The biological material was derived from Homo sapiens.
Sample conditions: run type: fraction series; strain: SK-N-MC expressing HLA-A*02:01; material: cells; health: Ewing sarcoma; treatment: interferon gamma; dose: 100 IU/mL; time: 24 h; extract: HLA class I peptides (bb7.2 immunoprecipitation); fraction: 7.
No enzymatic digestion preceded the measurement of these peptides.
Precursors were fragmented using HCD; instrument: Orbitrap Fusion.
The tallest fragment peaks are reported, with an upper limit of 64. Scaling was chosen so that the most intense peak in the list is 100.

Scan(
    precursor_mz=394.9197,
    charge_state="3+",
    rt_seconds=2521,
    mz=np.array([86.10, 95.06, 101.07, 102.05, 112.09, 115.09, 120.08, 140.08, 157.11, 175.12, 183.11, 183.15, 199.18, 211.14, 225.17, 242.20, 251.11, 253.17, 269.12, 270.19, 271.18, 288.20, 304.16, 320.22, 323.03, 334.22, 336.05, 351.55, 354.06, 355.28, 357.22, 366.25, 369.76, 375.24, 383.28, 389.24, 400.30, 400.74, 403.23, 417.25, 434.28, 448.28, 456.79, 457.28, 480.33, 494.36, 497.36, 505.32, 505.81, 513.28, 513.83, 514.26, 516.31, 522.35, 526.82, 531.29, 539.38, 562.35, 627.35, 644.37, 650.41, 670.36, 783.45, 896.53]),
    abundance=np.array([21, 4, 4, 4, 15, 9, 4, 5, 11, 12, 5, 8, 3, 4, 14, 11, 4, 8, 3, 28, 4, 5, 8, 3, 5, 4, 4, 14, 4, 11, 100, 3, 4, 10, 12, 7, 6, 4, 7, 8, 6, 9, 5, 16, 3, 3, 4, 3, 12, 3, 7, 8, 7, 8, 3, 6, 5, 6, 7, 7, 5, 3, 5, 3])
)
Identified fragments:
288.20  y2
417.25  y3
516.31  y4
644.37  y5
400.74  y6++
457.28  y7++
513.83  y8++
270.19  b2
383.28  b3
539.38  b4
334.22  b5++
448.28  b7++
271.18  y2-NH3
627.35  y5-NH3
783.45  y6-NH3
896.53  y7-NH3
253.17  b2-NH3
366.25  b3-NH3
522.35  b4-NH3
650.41  b5-NH3
242.20  a2
355.28  a3
389.24  precursor-NH3+++
513.28  internal-RQVE
86.10  imm(L/I)
101.07  imm(Q)
102.05  imm(E)
112.09  imm(R-NH3)
Ranked matches:
1. RLIRQVERL (almost certain, 99%)
Elemental formula: C51H95N19O13
Theoretical neutral mass: 1181.7357 Da
Intensity explained: 42%
Bonds covered: 7 of 8
Species: Homo sapiens
Order not shown by the fragments: R8-L9